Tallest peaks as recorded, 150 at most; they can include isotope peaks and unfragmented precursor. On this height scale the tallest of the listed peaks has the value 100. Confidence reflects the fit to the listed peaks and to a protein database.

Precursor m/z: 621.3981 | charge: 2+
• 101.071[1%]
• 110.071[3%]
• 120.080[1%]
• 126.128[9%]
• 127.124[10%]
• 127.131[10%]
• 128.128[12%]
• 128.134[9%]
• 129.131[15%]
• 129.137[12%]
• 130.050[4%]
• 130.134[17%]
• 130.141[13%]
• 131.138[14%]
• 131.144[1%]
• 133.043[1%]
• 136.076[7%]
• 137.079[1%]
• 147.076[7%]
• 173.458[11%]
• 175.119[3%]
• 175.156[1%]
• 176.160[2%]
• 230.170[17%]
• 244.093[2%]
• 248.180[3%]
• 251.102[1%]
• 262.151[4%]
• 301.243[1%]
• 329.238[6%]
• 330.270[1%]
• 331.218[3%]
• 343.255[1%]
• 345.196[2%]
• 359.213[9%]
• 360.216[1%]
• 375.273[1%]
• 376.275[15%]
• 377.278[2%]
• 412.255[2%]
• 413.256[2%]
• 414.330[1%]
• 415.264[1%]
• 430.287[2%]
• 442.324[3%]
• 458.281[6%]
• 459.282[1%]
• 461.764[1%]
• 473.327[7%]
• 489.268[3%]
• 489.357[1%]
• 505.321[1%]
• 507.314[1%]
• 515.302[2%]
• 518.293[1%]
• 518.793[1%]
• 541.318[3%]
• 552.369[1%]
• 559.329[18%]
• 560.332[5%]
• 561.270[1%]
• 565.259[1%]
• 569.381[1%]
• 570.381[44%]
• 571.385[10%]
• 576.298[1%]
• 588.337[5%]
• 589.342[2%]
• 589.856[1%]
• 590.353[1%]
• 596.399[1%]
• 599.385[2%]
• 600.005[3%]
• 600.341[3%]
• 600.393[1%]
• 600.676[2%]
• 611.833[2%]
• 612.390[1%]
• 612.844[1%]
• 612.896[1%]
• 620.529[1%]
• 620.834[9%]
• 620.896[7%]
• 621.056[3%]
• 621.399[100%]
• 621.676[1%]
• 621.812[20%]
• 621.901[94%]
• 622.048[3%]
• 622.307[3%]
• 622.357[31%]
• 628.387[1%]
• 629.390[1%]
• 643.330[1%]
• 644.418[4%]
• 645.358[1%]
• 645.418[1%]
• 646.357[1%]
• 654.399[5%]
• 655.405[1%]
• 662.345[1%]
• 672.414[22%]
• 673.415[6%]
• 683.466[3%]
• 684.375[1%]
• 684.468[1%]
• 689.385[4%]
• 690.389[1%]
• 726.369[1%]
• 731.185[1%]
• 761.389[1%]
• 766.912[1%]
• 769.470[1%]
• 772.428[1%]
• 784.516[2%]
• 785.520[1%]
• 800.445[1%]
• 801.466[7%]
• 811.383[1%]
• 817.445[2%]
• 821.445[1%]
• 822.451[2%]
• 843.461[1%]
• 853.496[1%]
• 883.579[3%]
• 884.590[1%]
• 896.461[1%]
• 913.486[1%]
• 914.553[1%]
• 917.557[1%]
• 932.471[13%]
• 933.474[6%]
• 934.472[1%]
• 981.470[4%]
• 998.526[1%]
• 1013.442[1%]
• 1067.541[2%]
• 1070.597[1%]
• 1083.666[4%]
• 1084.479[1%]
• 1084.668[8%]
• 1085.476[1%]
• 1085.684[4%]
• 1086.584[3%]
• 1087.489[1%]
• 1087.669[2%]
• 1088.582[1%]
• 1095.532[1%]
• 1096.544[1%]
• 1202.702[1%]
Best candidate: (tmt)-EVTIPPK(tmt) (very strong)
PTMs: a TMT 6/10/11-plex tag on the N-terminus and a TMT 6/10/11-plex tag on K7
Calculated monoisotopic mass: 1240.7797 Da
Backbone bonds with an ion: 6 of 6
Taxon: Homo sapiens
Precursor neutral mass: 1240.782 Da
Order not fixed by the main ion series: none
Identified fragments: [(126.13, "reporter"), (127.12, "reporter"), (127.13, "reporter"), (128.13, "reporter"), (128.13, "reporter"), (129.13, "reporter"), (129.14, "reporter"), (130.13, "reporter"), (130.14, "reporter"), (131.14, "reporter"), (131.14, "reporter"), (230.17, "tag ion"), (331.22, "a1"), (359.21, "b1"), (360.22, "b1 13C"), (376.28, "y1"), (377.28, "y1 13C"), (430.29, "a2"), (458.28, "b2"), (459.28, "b2 13C"), (473.33, "y2"), (541.32, "b3-18"), (552.37, "y3-18"), (559.33, "b3"), (560.33, "b3 13C"), (570.38, "y3"), (571.39, "y3 13C"), (612.39, "parent-18^2"), (612.90, "parent-18^2 13C"), (621.40, "parent^2"), (621.90, "parent^2 13C"), (644.42, "a4"), (645.42, "a4 13C"), (654.40, "b4-18"), (655.41, "b4-18 13C"), (672.41, "b4"), (673.42, "b4 13C"), (683.47, "y4"), (684.47, "y4 13C"), (769.47, "b5"), (784.52, "y5"), (785.52, "y5 13C"), (883.58, "y6"), (884.59, "y6 13C")]

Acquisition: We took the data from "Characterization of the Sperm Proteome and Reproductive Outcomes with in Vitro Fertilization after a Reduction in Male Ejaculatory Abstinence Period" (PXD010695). Species of origin: Homo sapiens. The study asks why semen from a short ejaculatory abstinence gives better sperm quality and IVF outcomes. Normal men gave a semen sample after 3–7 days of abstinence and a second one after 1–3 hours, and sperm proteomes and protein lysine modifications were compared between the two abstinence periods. Sample details: material: sperm from semen; clinical group: normal. Protease: trypsin. Fragmentation: HCD; instrument: Orbitrap Fusion.